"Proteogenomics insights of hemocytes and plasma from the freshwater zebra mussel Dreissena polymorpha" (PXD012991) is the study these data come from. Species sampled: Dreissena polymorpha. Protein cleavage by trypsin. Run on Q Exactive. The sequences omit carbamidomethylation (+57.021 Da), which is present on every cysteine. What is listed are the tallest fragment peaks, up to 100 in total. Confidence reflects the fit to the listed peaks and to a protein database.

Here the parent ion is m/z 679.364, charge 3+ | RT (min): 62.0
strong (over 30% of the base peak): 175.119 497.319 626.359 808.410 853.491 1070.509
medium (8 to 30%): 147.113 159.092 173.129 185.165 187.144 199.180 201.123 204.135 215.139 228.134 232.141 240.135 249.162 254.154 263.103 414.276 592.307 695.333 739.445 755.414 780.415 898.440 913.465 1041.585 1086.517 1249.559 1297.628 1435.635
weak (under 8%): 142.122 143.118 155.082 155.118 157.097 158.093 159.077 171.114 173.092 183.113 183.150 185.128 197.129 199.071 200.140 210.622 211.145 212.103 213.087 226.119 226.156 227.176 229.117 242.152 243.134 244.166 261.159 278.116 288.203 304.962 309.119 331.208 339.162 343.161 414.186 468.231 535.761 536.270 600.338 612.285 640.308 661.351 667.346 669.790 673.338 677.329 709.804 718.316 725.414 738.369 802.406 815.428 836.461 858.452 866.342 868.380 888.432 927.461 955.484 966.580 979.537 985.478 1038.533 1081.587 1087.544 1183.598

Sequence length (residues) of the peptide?
Length: 17 residues.

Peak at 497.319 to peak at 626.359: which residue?
Spacing 129.040 -> glutamate (E), residue mass 129.043.

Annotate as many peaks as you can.
y1 +R 175.119, y4 +PPK 497.319, y4(2+) 249.162, y5 +E 626.359, y6 +L 739.445, y7 +N 853.491, y8 +L 966.580, y9 +D 1081.587, b3 +RPC 414.186, b6 +PPS 695.333, b7 +I 808.410, b8 +F 955.484, b9 +D 1070.509, b9(2+) 535.761, b10 +L 1183.598, b10(2+) 592.307, b11 +N 1297.628, y1-NH3 158.093, y7-NH3 836.461, b6-H2O 677.329, b6-H2O(2+) 339.162, b11-H2O(2+) 640.308, a7 780.415, internal-SI-CO 173.129, internal-SI-H2O 183.113, internal-LN-CO 200.140, internal-SI 201.123, internal-LE-CO 215.139, internal-PK 226.156, internal-LN 228.134, internal-DL 229.117, internal-LE 243.134, internal-IF 261.159, internal-FD 263.103, internal-DLN 343.161

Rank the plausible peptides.
RPCPPSIFDLNLEPPKR (confident, 99%)

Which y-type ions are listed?
y1, y4, y5, y6, y7, y8 and y9.

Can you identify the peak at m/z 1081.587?
m/z 1081.587, ion y9, the last 9 residues (DLNLEPPKR), charge 1+.

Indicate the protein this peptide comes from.
Uncharacterized protein (DPMN_106335, A0A9D4K4S5), residues 121 to 137.

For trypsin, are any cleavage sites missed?
1 in total, after K16.